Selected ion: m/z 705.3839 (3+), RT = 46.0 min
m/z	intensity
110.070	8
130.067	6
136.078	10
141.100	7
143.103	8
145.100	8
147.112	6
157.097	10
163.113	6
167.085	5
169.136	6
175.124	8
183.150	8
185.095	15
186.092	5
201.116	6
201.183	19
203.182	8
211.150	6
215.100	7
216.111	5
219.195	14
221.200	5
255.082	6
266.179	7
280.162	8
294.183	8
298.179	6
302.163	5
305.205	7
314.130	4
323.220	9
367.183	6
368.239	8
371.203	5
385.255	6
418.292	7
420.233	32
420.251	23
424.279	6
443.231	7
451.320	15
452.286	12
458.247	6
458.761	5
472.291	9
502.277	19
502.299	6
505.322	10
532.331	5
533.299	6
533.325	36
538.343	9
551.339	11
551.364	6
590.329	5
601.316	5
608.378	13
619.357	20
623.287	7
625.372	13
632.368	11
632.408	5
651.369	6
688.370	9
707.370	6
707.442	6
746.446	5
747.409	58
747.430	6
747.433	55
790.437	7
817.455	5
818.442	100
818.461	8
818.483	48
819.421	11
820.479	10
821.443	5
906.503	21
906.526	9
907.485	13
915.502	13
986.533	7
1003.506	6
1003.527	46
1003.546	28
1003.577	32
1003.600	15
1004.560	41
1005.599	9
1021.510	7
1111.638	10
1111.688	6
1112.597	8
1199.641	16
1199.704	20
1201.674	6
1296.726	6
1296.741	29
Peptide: (itraq8)-DIVDAPPVPSLSFSPLR
Est. probability: 99%
Modifications: an iTRAQ 8-plex tag on the N-terminus
Calculated monoisotopic mass: 2113.1726 Da
Explained intensity: 24%
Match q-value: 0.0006
Protein's organism: Arachis hypogaea
What each peak is:
internal PPV	294.183
y3	385.255
b1	420.233
y4	472.291
y9²⁺	502.277
a2	505.322
b2	533.325
y5	619.357
y6-H2O	688.370
b4	747.409
b5	818.461
y8	906.503
b6	915.502
y9-NH3	986.533
y9	1003.546
b8	1111.638
y12	1296.726

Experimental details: The specimen is from Arachis hypogaea. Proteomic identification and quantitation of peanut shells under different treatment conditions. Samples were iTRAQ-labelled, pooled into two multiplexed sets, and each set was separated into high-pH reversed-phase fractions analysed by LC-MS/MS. Proteolysis was carried out with trypsin. These spectra were measured on TripleTOF 5600.